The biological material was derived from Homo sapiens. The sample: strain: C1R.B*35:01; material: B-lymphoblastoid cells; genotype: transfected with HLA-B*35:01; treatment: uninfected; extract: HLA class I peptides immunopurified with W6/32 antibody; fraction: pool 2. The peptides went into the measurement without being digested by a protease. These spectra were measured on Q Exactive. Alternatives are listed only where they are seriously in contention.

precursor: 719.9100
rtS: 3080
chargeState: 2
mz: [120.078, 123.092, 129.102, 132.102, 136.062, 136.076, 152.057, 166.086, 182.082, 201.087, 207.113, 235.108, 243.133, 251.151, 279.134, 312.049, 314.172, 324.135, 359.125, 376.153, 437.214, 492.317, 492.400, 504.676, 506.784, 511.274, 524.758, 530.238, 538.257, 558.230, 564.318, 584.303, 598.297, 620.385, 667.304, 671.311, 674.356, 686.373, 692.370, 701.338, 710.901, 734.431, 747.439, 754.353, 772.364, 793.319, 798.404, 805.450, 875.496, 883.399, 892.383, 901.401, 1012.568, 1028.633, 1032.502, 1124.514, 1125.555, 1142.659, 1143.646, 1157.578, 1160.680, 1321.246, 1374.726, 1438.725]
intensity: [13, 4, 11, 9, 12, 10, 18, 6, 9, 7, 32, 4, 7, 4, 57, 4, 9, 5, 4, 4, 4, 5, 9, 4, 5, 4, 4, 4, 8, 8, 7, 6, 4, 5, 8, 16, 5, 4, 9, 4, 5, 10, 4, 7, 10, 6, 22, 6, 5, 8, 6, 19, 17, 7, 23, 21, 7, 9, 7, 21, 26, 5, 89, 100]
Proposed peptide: EALIHQLKINPY [confident]
Precursor mass error: +5.2 ppm; Explained intensity: 26%; Backbone bonds with an ion: 8 of 11; Protein match: Leucyl-cystinyl aminopeptidase (LNPEP, Q9UIQ6); Protein positions: 710-721; Species: Homo sapiens
Labelled peaks:
182.082,y1
279.134,y2
747.439,y6
875.496,y7
1012.568,y8
506.784,y8++
201.087,b2
314.172,b3
564.318,b5
692.370,b6
805.450,b7
1160.680,b10
376.153,y3-NH3
674.356,b6-H2O
1028.633,b9-H2O
1142.659,b10-H2O
1143.646,b10-NH3
710.901,precursor-H2O++
136.076,imm Y